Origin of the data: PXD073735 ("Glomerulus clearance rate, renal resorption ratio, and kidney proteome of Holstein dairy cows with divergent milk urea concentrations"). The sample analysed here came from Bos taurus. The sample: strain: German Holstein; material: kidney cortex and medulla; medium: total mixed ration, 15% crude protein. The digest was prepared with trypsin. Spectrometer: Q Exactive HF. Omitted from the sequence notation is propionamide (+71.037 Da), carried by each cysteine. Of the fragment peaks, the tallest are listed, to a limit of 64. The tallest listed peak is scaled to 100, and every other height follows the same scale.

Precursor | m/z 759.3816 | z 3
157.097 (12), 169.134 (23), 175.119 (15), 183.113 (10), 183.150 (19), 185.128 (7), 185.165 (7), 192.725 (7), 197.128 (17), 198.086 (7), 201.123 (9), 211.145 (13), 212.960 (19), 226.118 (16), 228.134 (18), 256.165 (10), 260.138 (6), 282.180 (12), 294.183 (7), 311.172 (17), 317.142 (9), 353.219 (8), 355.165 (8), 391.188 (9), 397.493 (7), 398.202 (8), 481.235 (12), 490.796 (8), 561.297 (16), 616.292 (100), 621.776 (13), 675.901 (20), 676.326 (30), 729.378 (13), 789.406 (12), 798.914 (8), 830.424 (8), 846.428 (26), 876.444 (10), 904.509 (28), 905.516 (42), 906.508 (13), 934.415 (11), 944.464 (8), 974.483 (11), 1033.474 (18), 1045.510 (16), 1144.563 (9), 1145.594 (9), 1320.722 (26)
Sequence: INNACFEAVVVTNTIPQEDK
Confidence in the match: almost certain, 99%
Cleavages seen: 9 of 19 | Source protein: Ribose-phosphate pyrophosphokinase 1 (PRPS1, Q2HJ58) | Protein positions: 261-280 | Order not fixed by the main ion series: I1-N2, N3-A8, P16-Q17, E18-K20
Interpreted peaks: 228.134 -> b2, 317.142 -> int. TNT, 391.188 -> y3, 616.292 -> y5, 729.378 -> y6, 830.424 -> y7, 934.415 -> b8, 944.464 -> y8, 1033.474 -> b9, 1045.510 -> y9